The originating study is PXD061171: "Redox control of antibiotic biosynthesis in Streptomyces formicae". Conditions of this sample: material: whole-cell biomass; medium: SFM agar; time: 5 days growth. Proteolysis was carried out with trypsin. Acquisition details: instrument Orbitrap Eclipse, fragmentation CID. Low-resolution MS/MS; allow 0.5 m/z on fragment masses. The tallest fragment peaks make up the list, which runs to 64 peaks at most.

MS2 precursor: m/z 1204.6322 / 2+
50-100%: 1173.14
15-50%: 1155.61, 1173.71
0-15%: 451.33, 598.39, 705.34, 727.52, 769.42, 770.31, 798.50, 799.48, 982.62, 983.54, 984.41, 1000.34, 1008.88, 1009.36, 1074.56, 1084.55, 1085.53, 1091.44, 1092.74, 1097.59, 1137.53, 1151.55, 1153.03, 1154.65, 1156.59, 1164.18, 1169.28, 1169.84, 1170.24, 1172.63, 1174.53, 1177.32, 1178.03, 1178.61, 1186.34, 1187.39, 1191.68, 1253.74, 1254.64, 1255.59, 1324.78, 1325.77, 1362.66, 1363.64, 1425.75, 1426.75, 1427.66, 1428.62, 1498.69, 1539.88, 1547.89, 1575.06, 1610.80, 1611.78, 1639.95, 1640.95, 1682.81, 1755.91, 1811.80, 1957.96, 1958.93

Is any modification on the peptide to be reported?
Yes. To be listed: a TMTpro tag on the N-terminus, oxidation on M1 and a TMTpro tag on K17.

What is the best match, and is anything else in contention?
[TMTpro]-M[Oxidation]SDDTLTAVGDAIAEFK[TMTpro] (confidence 99%)

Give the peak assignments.
451.33 (y1); 598.39 (y2); 727.52 (y3); 769.42 (b4); 770.31 (b4+i); 798.50 (y4); 799.48 (y4+i); 982.62 (y6); 983.54 (b6); 984.41 (b6+i); 1084.55 (b7); 1085.53 (b7+i); 1097.59 (y7); 1137.53 (b8-H2O); 1154.65 (y8); 1155.61 (b8); 1156.59 (b8+i); 1253.74 (y9); 1254.64 (b9); 1255.59 (b9+i); 1324.78 (y10); 1425.75 (y11); 1426.75 (b11); 1610.80 (b13); 1639.95 (y13); 1957.96 (b16); 1958.93 (b16+i)

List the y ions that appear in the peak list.
y1, y2, y3, y4, y6, y7, y8, y9, y10, y11 and y13.